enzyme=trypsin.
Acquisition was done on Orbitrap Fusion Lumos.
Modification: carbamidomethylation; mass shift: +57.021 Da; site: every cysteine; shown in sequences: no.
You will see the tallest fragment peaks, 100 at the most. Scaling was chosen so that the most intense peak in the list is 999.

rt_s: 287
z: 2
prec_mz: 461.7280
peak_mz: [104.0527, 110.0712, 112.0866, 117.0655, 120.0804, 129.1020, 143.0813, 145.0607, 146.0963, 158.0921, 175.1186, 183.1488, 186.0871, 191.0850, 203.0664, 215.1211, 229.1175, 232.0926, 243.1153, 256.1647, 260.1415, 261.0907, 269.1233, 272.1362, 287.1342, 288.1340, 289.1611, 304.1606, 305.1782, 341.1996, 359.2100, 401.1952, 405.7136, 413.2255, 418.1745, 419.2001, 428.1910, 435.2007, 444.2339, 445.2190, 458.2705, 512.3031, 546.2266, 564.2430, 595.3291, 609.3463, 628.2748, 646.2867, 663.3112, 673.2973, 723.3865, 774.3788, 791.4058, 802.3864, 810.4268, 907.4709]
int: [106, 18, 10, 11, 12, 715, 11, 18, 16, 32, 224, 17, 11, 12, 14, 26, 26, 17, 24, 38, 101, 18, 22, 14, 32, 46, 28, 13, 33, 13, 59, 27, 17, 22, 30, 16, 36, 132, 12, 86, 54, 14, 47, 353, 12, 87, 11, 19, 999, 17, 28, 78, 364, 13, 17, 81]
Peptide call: MKVEMER, probability 0.99
Mods: none
Calculated mass: 921.4412 Da
Share of listed intensity explained: 62%
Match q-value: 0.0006
Stretches of unproven order: none
Labelled peaks: 663.3112 (y5), 791.4058 (y6), 564.2430 (y4), 175.1186 (y1), 435.2007 (y3), 104.0527 (Imm-M), 260.1415 (b2), 774.3788 (y6-NH3), 359.2100 (b3), 546.2266 (y4-H2O), 158.0921 (y1-NH3), 287.1342 (y2-NH3), 418.1745 (y3-NH3), 229.1175 (VE internal), 243.1153 (b2-NH3), 646.2867 (y5-NH3), 261.0907 (EM internal), 341.1996 (b3-H2O), 304.1606 (y2), 112.0866 (Imm-R-NH3)